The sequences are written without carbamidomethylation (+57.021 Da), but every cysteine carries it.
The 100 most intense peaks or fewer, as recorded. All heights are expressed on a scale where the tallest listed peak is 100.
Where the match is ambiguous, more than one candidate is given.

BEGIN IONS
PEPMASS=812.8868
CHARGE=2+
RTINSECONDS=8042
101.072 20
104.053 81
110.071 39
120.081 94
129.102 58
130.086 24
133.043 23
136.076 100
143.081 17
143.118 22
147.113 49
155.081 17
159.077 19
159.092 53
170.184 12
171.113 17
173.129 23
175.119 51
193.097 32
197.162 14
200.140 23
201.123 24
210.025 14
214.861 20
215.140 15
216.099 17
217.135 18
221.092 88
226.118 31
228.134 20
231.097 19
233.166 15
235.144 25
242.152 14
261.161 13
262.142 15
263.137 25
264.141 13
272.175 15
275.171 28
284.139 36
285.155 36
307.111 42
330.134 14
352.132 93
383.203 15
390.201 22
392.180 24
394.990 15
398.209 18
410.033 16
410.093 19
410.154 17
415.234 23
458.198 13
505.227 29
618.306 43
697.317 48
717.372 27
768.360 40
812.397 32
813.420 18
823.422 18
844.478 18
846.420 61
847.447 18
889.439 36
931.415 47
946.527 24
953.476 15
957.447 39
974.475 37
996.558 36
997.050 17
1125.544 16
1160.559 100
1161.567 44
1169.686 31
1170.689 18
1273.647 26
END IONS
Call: GYMIWQEVIDN[Deamidated]GAK
Confidence: very strong, 99%
Modifications: deamidation on N11
Explained intensity: 45%
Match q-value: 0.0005
Observed mass: 1623.759 Da
Marked peaks: 147.113 y1; 275.171 y3; 390.201 y4; 505.227 y5; 618.306 y6; 717.372 y7; 846.420 y8; 974.475 y9; 1160.559 y10; 1273.647 y11; 221.092 b2; 352.132 b3; 129.102 y1-H2O; 130.086 y1-NH3; 200.140 y2-H2O; 201.123 y2-NH3; 957.447 y9-NH3; 193.097 a2; 101.072 Imm-Q; 104.053 Imm-M; 136.076 Imm-Y; 159.092 Imm-W; 1161.567 y10 M+1

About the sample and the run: The sample was obtained from Dreissena rostriformis bugensis. Proteins were subjected to digestion with trypsin. Recorded on Q Exactive HF-X.